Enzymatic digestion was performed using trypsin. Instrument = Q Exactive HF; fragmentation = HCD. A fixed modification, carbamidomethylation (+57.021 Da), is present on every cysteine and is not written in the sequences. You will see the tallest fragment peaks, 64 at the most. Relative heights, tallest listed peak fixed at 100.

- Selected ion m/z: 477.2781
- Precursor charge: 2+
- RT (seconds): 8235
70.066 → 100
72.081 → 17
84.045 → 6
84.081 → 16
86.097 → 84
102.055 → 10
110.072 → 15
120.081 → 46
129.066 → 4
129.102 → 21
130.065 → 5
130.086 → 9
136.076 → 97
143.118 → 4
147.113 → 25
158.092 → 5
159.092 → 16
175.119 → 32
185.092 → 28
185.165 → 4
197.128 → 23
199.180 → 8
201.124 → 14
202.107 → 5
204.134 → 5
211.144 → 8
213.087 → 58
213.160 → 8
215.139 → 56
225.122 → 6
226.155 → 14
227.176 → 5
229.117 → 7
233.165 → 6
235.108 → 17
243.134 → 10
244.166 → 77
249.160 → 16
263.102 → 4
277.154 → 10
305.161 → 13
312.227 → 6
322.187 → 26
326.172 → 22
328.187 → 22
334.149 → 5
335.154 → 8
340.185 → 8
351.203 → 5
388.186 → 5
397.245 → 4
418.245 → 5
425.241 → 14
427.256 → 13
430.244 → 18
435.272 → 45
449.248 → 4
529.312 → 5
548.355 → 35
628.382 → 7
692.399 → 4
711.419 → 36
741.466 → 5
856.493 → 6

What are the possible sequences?
PDIVVWPK
How sure: 99%

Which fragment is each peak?
y1 147.113
y2 244.166
y3 430.244
y4 529.312
y5 628.382
y6 741.466
y7 856.493
b2 213.087
b3 326.172
b4 425.241
y1-18 129.102
y1-17 130.086
y2-18 226.155
a2 185.092
a4 397.245
int(IV-28) 185.165
int(DI-28) 201.124
int(IV) 213.160
int(DI) 229.117
int(IVV) 312.227
int(DIV) 328.187
int(DIVV) 427.256
immonium P 70.066
immonium V 72.081
immonium K-17 84.081
immonium L/I 86.097
immonium W 159.092